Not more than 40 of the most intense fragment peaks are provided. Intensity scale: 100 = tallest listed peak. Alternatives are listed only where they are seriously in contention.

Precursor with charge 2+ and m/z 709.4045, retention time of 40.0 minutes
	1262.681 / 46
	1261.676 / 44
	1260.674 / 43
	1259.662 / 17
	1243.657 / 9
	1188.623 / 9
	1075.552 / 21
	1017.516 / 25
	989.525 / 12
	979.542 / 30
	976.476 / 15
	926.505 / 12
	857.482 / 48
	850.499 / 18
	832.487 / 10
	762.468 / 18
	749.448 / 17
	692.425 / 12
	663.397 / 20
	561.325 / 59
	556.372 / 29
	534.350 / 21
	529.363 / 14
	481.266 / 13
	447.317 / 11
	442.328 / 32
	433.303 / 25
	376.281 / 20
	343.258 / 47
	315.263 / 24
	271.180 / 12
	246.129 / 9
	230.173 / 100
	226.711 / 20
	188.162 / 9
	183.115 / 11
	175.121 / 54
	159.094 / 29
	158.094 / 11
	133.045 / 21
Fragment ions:
175.121	y1 +R
561.325	y4 +C(+57.02)IL
976.476	y7 +NWD
1075.552	y8 +V
343.258	b1 +(+229.16)-L
442.328	b2 +V
556.372	b3 +N
857.482	b5 +WD
1017.516	b6 +C(+57.02)
158.094	y1-17
271.180	y2-17
315.263	a1
989.525	a6
133.045	Imm-C(cam)
159.094	Imm-W
230.173	intact tag
Proposed peptide: (+229.16)-LVNWDC(+57.02)ILR
Confidence: 0.99
Runners-up: none
Modified residues: a TMT 6/10/11-plex tag on the N-terminus and carbamidomethylation on C6 | Monoisotopic mass: 1416.7750 Da | Bond coverage: 6 of 8 | Observed mass: 1416.794 Da | Order taken from the database: W4-D5
Probable second peptide in the scan: (+229.16)-LVSYGTEVTAIVETGK(+229.16), charge 3, m/z 709.09; its peaks: y1 376.281, y2 433.303, b3 529.363, y3 534.350, y4 663.397, b4 692.425, b5 749.448, y5 762.468, b6 850.499, b7 979.542

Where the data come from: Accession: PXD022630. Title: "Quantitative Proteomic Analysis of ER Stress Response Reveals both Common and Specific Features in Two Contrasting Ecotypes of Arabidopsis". Sampled organism(s): Arabidopsis thaliana. The study compares the proteome response to endoplasmic reticulum stress, induced by tunicamycin, in seedlings of two Arabidopsis ecotypes (Col and Ler) differing in stress sensitivity, with a bzip28 bzip60 double mutant in the Col background as a further control. Untreated and treated seedlings were analysed in three biological replicates using TMT isobaric labelling, so each run holds a mix of conditions. The proteins were cleaved with trypsin. Instrument: Q Exactive (fragmentation by HCD).